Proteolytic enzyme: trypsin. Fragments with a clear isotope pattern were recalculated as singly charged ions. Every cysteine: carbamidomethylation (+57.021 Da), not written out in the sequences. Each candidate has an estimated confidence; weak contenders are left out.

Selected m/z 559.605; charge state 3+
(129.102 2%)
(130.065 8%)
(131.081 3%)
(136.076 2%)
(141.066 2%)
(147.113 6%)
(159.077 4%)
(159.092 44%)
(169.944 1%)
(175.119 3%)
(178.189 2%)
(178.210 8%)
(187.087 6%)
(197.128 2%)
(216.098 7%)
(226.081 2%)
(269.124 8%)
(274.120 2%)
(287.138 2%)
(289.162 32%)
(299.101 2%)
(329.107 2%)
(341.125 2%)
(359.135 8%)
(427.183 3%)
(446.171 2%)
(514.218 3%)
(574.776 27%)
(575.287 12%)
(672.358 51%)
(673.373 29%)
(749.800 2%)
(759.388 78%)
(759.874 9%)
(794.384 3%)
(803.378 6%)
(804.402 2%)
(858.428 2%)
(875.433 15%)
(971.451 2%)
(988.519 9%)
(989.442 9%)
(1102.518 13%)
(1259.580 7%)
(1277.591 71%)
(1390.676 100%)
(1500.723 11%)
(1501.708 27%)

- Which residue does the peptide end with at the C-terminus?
  Arginine (R).

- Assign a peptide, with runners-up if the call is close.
  ASQLECLSDIRDNR
Assignment confidence: secure

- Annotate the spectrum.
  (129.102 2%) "?"
(130.065 8%) "?"
(131.081 3%) "a2"
(136.076 2%) "?"
(141.066 2%) "b2-H2O"
(147.113 6%) "?"
(159.077 4%) "b2"
(159.092 44%) "?"
(169.944 1%) "?"
(175.119 3%) "y1"
(178.189 2%) "?"
(178.210 8%) "?"
(187.087 6%) "?"
(197.128 2%) "?"
(216.098 7%) "int(SQ)"
(226.081 2%) "?"
(269.124 8%) "b3-H2O"
(274.120 2%) "int(CL)"
(287.138 2%) "b3"
(289.162 32%) "y2"
(299.101 2%) "?"
(329.107 2%) "?"
(341.125 2%) "?"
(359.135 8%) "?"
(427.183 3%) "?"
(446.171 2%) "?"
(514.218 3%) "?"
(574.776 27%) "y9++"
(575.287 12%) "?"
(672.358 51%) "?"
(673.373 29%) "y5"
(749.800 2%) "?"
(759.388 78%) "?"
(759.874 9%) "y12++"
(794.384 3%) "y13-H2O++"
(803.378 6%) "y13++"
(804.402 2%) "?"
(858.428 2%) "?"
(875.433 15%) "y7"
(971.451 2%) "?"
(988.519 9%) "y8"
(989.442 9%) "?"
(1102.518 13%) "?"
(1259.580 7%) "y10-H2O"
(1277.591 71%) "y10"
(1390.676 100%) "y11"
(1500.723 11%) "y12-H2O"
(1501.708 27%) "y12-NH3"

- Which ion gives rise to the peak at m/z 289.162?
  The m/z 289.162 peak is y2, meaning the last 2 residues (NR), charge 1+.

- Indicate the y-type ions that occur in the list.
  y1, y2, y5, y7, y8, y9, y10, y11, y12 and y13.